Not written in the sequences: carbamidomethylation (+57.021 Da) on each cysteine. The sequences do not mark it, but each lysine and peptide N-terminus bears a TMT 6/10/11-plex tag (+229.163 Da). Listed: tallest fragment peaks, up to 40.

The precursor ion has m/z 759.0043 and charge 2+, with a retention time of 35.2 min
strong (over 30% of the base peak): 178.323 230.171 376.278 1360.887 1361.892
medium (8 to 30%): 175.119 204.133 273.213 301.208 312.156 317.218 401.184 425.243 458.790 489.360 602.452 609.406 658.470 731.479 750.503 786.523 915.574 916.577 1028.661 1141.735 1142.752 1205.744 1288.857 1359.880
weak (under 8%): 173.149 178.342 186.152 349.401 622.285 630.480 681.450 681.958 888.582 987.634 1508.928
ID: AKQEILK, probability 0.99
PTMs: only the fixed ones
Elemental formula: C61[13C]12H128N13[15N]3O17
Monoisotopic mass: 1515.9957 Da
Error: -1.1 ppm
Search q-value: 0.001
Peak labels: 230.17 cleaved tag; 273.21 a1; 301.21 b1; 376.28 y1; 489.36 y2; 602.45 y3; 630.48 a2; 658.47 b2; 731.48 y4; 750.50 p-NH3^2+; 786.52 b3; 915.57 b4; 916.58 b4 isotope; 1028.66 b5; 1141.74 b6

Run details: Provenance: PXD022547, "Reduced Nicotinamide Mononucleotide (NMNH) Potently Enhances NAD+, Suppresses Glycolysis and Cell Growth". Sample species: Homo sapiens. The sample: material: cultured cells. Proteolysis: trypsin. How were the spectra acquired? On Orbitrap Fusion Lumos, using HCD.